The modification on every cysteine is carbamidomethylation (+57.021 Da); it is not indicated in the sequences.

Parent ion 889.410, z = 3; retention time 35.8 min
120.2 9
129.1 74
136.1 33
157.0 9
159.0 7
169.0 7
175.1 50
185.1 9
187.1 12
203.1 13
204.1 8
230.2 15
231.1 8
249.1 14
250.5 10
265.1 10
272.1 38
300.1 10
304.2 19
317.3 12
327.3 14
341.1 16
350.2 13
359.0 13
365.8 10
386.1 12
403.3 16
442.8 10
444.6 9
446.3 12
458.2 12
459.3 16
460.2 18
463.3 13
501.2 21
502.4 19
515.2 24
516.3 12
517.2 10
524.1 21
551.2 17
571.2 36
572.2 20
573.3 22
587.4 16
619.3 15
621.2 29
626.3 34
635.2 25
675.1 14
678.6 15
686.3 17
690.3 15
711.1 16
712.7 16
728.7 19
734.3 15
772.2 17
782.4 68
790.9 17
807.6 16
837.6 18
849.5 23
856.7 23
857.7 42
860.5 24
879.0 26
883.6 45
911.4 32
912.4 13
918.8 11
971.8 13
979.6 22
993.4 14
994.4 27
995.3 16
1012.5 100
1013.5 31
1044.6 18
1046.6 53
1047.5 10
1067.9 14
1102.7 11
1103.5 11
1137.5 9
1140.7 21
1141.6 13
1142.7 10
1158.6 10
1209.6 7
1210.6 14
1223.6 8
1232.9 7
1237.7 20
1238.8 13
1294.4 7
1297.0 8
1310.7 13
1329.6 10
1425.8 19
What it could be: {"AGTERPFTGEYTDTKTEGVYQCR": "99%"}
Modifications: only the fixed ones; Chemical formula: C113H172N32O41S; Bond coverage: 17 of 22; Protein's organism: Mycolicibacterium smegmatis
Ion assignments: [(1012.5, "y8"), (129.1, "b2"), (782.4, "y6"), (1046.6, "b10"), (175.1, "y1"), (883.6, "precursor-H2O^3+"), (626.3, "y4"), (136.1, "imm. Y"), (911.4, "y7"), (1013.5, "y8 iso1"), (860.5, "b8"), (515.2, "b5"), (524.1, "b10^2+"), (1140.7, "y9"), (1237.7, "b22-H2O^2+"), (1425.8, "b13"), (459.3, "b9^2+"), (230.2, "b3"), (1310.7, "b12"), (1141.6, "y9 iso1"), (912.4, "y7 iso1"), (971.8, "b18^2+"), (463.3, "y3"), (1102.7, "b20^2+"), (1047.5, "b10 iso1"), (120.2, "imm. F"), (1223.6, "y10-H2O"), (1209.6, "b11")]

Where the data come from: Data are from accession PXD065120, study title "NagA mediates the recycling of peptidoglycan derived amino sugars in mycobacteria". The sample under study is from Mycolicibacterium smegmatis. Recorded for this sample: material: whole cells; medium: Middlebrook 7H9; time: mid-exponential phase (OD600 0.8); genotype: wild type. Protease used: trypsin. These spectra were measured on Orbitrap Fusion. MS2 resolution: low (0.5 m/z tolerance).